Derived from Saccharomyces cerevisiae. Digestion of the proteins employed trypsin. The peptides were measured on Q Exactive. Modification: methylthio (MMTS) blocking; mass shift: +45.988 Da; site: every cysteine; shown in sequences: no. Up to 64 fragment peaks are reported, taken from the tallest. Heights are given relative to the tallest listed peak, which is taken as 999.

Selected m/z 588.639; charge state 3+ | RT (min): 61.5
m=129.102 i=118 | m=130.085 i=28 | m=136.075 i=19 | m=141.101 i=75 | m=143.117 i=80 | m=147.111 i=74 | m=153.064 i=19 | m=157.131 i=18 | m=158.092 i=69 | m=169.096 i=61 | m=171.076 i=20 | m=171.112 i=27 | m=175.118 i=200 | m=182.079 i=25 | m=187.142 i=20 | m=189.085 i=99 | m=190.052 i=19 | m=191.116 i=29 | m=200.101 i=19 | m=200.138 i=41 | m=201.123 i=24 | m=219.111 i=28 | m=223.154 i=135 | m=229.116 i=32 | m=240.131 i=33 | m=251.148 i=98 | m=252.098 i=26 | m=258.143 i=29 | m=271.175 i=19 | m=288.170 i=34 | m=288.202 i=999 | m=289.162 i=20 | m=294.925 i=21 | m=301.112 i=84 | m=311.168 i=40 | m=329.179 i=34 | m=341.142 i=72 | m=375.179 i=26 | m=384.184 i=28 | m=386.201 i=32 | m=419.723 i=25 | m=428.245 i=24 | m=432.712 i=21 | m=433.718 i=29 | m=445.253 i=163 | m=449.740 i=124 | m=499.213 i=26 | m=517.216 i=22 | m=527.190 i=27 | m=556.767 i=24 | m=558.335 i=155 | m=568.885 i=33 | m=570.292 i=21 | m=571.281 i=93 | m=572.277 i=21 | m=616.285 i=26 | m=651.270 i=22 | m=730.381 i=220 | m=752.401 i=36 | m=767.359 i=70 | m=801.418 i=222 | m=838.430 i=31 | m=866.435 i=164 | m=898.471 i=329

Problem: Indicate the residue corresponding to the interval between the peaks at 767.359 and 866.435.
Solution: The distance between the peaks is 99.076, which fits the residue mass of valine (V), 99.068.

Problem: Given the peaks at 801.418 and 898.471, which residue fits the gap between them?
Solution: With a residue mass of 97.053, proline (P) matches the gap of 97.053.

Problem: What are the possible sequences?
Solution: HIGKDTDVPAGDIGVGGR
Assignment confidence: 99%

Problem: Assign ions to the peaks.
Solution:
898.471	y10
801.418	y9
730.381	y8
175.118	y1
866.435	b8
445.253	y5
558.335	y6
223.154	a2
449.740	y10²⁺
251.148	b2
143.117	internal IG-CO
141.101	internal PA-CO
341.142	internal PAGD
767.359	b7
158.092	y1-NH3
169.096	internal PA
229.116	internal DI
433.718	b8²⁺
384.184	b7²⁺
171.112	internal IG
375.179	b7-H2O²⁺
201.123	internal DI-CO
289.162	y3

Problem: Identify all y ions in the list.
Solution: y1, y3, y5, y6, y8, y9 and y10.

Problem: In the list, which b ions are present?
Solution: b2, b7 and b8.

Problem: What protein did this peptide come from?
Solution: NADP-specific glutamate dehydrogenase 2 (GDH3, P39708), residues 140 to 157.

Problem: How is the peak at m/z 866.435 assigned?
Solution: You are looking at b8 at m/z 866.435, which corresponds to the first 8 residues (HIGKDTDV), charge 1+.